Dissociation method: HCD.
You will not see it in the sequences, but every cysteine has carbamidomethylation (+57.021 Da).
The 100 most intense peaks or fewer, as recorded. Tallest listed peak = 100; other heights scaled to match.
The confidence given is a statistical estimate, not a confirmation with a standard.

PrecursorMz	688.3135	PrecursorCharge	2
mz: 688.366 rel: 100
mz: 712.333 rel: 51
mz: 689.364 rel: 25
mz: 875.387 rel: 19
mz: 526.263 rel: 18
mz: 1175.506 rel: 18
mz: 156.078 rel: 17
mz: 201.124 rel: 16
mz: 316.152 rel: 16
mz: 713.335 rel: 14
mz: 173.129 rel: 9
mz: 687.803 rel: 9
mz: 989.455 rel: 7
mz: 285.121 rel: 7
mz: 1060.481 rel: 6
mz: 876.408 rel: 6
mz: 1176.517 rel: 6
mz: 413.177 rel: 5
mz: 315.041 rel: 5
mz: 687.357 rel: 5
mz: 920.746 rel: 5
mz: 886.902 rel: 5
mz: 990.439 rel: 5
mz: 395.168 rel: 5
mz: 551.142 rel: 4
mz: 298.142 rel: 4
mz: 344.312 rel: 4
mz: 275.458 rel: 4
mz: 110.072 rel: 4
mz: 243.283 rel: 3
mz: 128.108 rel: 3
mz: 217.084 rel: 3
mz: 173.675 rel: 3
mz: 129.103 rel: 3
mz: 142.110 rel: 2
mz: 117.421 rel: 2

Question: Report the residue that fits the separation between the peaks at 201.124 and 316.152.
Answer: That is a gap of 115.028, so it matches aspartate (D) (residue mass 115.027).

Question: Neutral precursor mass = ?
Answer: The neutral mass is 1374.612 Da, from (m/z − 1.00728) × 2.

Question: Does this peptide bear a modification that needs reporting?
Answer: None to report.

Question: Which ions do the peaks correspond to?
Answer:
y1	156.08
y2	285.12
y3	413.18
y4	526.26
y6	712.33
y7	875.39
y8	989.46
y9	1060.48
y10	1175.51
b2	201.12
b3	316.15
y3-H2O	395.17
b3-H2O	298.14
a2	173.13
TD internal	217.08
imm H	110.07
y6 isotope	713.34
y10 isotope	1176.52

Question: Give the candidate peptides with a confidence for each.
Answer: {"VTDANYGELQEH": "99%"}

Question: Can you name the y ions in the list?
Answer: y1, y2, y3, y4, y6, y7, y8, y9 and y10.

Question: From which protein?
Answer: V-set and transmembrane domain-containing protein 2A (VSTM2A, Q8TAG5), residues 129 to 140.

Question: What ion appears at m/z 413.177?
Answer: The ion y3 accounts for m/z 413.177: the last 3 residues (QEH), charge 1+.